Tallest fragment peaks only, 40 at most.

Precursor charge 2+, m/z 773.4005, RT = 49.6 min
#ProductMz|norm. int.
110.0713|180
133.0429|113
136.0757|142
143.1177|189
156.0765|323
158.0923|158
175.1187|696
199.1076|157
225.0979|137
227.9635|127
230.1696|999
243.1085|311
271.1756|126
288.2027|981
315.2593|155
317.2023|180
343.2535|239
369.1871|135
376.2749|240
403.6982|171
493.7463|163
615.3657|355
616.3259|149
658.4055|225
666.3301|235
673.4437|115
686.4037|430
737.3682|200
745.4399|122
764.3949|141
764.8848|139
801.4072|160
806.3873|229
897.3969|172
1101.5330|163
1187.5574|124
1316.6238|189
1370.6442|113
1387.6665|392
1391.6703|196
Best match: [TMT6plex]-SQGGGANNASNLAR (highly likely)
PTMs: a TMT 6/10/11-plex tag on the N-terminus | Elemental formula: C58[13C]4H105N22[15N]O23 | Theoretical neutral mass: 1544.7858 Da | Precursor mass error: +0.4 ppm | Share of listed intensity explained: 30% | Backbone bonds with an ion: 6 of 13 | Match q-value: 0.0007 | Source protein: Mitochondrial-processing peptidase subunit beta (UQCR-C1, Q9VFF0) | Protein positions: 307-320 | Observed mass: 1544.786 Da | Residues whose order the peaks leave open: A6-N7, N8-N11, L12-A13
Assignments: y1-NH3 = 158.0923 | y1 = 175.1187 | whole tag = 230.1696 | b1 = 317.2023 | b5 = 616.3259 | prec-H2O(2+) = 764.3949 | prec-NH3(2+) = 764.8848 | b7 = 801.4072 | y12 = 1101.5330 | b11 = 1187.5574

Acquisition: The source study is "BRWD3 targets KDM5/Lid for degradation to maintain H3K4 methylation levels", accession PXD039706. The sample was taken from Drosophila melanogaster. Recorded for this sample: material: embryos; time: 18-24 h after egg laying; extract: anti-HA immunoprecipitation; mixed conditions: BRWD3-HA IP and Oregon-R control IP, 3 replicates each. Proteolysis: trypsin. Setup: Orbitrap Fusion, HCD.